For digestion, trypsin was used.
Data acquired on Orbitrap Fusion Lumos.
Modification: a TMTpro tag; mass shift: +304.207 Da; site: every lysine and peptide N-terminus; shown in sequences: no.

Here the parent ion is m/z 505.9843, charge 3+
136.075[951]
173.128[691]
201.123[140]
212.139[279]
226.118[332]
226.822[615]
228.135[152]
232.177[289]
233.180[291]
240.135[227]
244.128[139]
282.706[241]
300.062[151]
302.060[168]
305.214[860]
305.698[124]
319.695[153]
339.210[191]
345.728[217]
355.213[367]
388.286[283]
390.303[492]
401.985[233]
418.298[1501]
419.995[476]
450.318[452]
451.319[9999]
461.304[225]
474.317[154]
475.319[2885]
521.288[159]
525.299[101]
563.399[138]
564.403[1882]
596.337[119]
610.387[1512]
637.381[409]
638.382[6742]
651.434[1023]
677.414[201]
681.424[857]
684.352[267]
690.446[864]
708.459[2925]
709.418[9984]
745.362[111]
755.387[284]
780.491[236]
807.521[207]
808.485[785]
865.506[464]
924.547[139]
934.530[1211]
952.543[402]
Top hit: IGYAVGSIK (confident)
Elemental formula: C58[13C]14H120N12[15N]4O18; Matched intensity: 88%; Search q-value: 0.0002; Observed mass: 1514.931 Da; Residues whose order the peaks leave open: none
Explained peaks:
* 451.319 = y1
* 564.403 = y2
* 282.706 = y2++
* 651.434 = y3
* 708.459 = y4
* 807.521 = y5
* 418.298 = b1
* 475.319 = b2
* 638.382 = b3
* 709.418 = b4
* 808.485 = b5
* 865.506 = b6
* 952.543 = b7
* 690.446 = y4-H2O
* 345.728 = y4-H2O++
* 934.530 = b7-H2O
* 390.303 = a1
* 610.387 = a3
* 681.424 = a4
* 780.491 = a5
* 924.547 = a7
* 173.128 = int. SI-CO
* 201.123 = int. SI
* 226.118 = int. VGS-H2O
* 228.135 = int. AVG
* 244.128 = int. VGS
* 136.075 = imm. Y
* 305.214 = cleaved tag